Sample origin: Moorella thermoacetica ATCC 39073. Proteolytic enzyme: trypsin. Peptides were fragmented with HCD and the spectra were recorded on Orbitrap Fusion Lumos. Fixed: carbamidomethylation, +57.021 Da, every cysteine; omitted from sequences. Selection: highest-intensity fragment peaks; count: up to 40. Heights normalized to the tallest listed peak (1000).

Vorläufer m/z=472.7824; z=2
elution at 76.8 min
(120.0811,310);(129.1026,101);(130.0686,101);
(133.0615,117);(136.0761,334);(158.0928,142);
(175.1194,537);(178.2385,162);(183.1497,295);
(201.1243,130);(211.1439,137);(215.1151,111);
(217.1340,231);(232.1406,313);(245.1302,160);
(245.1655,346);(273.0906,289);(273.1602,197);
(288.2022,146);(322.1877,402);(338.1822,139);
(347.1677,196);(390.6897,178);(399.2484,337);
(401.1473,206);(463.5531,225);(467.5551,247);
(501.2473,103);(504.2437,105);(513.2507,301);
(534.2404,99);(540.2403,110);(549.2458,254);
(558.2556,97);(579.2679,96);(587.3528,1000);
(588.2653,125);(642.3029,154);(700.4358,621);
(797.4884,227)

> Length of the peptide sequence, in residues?
Its length is 8 residues.

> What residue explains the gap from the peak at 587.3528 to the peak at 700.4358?
A residue mass of 113.0841, that of leucine or isoleucine (L/I), matches the observed gap of 113.0830.

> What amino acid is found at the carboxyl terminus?
Arginine [R].

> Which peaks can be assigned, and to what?
175.1194 -> y1 +R; 288.2022 -> y2 +L; 587.3528 -> y5 +GLE; 700.4358 -> y6 +I; 797.4884 -> y7 +P; 399.2484 -> y7 2+; 245.1302 -> b2 +FP; 158.0928 -> y1-NH3; 217.1340 -> a2; 120.0811 -> F immonium

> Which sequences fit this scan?
FPIGLELR - 99%

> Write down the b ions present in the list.
b2.

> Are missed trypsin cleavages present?
No missed sites.